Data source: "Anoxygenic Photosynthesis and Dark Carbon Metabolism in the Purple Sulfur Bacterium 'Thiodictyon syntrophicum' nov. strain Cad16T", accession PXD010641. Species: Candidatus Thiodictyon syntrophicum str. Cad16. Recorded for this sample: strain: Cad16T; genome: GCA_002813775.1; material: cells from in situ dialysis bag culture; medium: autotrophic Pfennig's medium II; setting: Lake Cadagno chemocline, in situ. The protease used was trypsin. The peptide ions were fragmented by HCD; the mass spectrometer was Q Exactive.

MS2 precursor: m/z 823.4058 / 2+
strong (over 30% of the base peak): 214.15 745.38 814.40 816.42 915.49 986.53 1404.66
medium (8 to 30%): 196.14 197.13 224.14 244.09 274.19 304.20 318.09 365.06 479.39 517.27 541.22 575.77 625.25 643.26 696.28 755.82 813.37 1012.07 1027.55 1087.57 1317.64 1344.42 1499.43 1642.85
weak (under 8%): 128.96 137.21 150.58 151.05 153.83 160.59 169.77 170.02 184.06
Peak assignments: a2 = 214.15; b2-H2O = 224.14; internal NE = 244.09; y2 = 274.19; internal SDD = 318.09; y4 = 517.27; b5-H2O = 541.22; b6-NH3 = 643.26; y6 = 745.38; prec-H2O++ = 814.40; y7 = 816.42; y8 = 915.49; y9 = 986.53; y10 = 1087.57; y12 = 1317.64; y13 = 1404.66
Top hit: QISDDTAVAIDNEVR
Probability: 99%
Calculated monoisotopic mass: 1644.7955 Da
Matched intensity: 69%
Cleavages seen: 9 of 14
Source protein: ATP-dependent zinc metalloprotease FtsH (hflB, A0A2K8UGN2)
Location: 541-555
Taxon: Candidatus Thiodictyon
Neutral mass: 1644.797 Da
Residues the ladder does not order: Q1-I2, I10-D11, N12-E13, V14-R15